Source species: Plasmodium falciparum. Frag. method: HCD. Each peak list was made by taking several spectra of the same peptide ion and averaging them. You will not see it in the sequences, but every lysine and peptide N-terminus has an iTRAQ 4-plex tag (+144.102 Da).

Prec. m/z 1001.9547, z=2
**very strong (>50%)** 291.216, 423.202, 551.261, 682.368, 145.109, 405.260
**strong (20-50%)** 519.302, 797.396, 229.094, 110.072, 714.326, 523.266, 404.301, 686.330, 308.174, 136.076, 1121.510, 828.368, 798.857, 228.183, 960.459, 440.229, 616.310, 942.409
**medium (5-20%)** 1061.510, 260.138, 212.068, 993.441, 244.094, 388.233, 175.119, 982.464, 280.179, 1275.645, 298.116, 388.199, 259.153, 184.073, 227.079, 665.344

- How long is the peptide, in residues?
  A total of 13 residues.

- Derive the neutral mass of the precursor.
  It comes to 2001.895 Da, via (m/z − 1.00728) × 2.

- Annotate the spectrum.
  291.216: y1 +K, 405.260: y2 +N, 519.302: y3 +N, 682.368: y4 +Y, 797.396: y5 +D, 960.459: y6 +Y, 1061.510: y7 +T, 308.174: b1 +Y, 423.202: b2 +D, 551.261: b3 +Q, 714.326: b4 +Y, 828.368: b5 +N, 942.409: b6 +N, 388.233: y2-17, 665.344: y4-17, 280.179: a1, 523.266: a3, 686.330: a4, 993.441: p-17^2+, 229.094: internal NN, 244.094: internal DQ, 136.076: Imm-Y, 145.109: cleaved tag

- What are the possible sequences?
  YDQYNNTYDYNNK
Confidence in the match: secure

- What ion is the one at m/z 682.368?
  What appears at m/z 682.368 is y4, namely the last 4 residues (YNNK), charge 1+.

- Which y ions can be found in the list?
  y1, y2, y3, y4, y5, y6 and y7.

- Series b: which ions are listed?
  b1, b2, b3, b4, b5 and b6.